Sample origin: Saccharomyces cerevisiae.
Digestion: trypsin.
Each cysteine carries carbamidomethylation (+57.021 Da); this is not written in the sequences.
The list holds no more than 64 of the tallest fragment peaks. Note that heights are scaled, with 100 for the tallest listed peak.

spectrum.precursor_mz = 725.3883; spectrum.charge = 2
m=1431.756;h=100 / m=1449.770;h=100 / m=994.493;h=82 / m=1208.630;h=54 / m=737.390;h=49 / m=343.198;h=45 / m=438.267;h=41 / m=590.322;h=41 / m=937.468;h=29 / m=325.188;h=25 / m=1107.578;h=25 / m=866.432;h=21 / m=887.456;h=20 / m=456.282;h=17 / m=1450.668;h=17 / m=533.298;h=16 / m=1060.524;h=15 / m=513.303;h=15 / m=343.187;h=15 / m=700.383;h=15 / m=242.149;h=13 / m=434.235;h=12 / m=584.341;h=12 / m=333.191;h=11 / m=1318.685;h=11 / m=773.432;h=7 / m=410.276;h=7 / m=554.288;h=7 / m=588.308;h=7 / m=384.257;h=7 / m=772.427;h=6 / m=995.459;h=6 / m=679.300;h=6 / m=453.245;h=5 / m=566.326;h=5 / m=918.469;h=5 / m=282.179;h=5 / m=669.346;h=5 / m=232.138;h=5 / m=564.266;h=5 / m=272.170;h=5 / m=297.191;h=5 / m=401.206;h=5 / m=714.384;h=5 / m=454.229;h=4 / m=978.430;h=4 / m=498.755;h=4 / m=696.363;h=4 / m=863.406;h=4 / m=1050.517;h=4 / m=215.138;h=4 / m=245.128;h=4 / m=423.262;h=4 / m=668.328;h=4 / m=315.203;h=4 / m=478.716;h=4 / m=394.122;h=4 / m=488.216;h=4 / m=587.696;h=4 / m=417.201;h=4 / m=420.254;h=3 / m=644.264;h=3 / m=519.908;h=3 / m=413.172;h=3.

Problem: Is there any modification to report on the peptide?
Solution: Modifications to report: none.

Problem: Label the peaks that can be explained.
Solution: 232.138 -> y2 +GR, 333.191 -> y3 +T, 434.235 -> y4 +T, 533.298 -> y5 +V, 590.322 -> y6 +G, 737.390 -> y7 +F, 866.432 -> y8 +E, 937.468 -> y9 +A, 994.493 -> y10 +G, 1107.578 -> y11 +I, 554.288 -> y11++, 1208.630 -> y12 +T, 242.149 -> b2 +LQ, 343.198 -> b3 +T, 456.282 -> b4 +I, 513.303 -> b5 +G, 584.341 -> b6 +A, 417.201 -> y4-NH3, 1318.685 -> y13-H2O, 325.188 -> b3-H2O, 438.267 -> b4-H2O, 566.326 -> b6-H2O, 696.363 -> b7-NH3, 315.203 -> a3, 1449.770 -> parent, 215.138 -> internal-TI

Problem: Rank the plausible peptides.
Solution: LQTIGAEFGVTTGR
Estimated probability: 99%
Other contenders: none

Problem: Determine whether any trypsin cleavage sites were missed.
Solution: No missed cleavages.

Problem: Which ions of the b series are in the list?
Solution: b2, b3, b4, b5 and b6.

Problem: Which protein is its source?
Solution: Adenylosuccinate synthetase (ADE12, P80210), residues 296 to 309.